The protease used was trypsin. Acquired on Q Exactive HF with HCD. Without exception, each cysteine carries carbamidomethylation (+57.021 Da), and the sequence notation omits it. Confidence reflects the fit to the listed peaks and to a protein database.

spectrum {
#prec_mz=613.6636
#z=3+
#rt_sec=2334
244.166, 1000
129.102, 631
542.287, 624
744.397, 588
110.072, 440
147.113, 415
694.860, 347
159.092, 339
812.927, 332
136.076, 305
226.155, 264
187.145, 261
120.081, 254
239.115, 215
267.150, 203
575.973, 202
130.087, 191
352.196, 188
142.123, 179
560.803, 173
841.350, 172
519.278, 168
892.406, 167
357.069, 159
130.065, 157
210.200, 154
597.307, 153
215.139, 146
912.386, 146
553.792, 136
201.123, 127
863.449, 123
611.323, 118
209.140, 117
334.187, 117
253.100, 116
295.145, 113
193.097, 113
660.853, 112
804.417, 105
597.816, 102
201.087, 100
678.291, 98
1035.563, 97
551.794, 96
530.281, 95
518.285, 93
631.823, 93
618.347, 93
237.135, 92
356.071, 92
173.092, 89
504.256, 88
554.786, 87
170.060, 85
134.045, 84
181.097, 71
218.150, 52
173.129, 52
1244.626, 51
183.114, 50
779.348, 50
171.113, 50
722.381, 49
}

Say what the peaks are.
244.166 y2, 129.102 y1-H2O, 542.287 y14³⁺, 744.397 y13²⁺, 110.072 imm H, 147.113 y1, 694.860 y12²⁺, 159.092 imm W, 812.927 y14²⁺, 226.155 y2-H2O, 187.145 a2, 239.115 internal-TH, 575.973 y15³⁺, 130.087 y1-NH3, 352.196 b3, 519.278 y5, 215.139 b2, 863.449 y15²⁺, 611.323 b10²⁺, 209.140 internal-HV-CO, 334.187 b3-H2O, 660.853 b11²⁺, 1035.563 b9, 518.285 b9²⁺, 618.347 y6, 237.135 internal-HV

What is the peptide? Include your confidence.
ITHVIRGEEWVSSTPK
Conf.: 0.99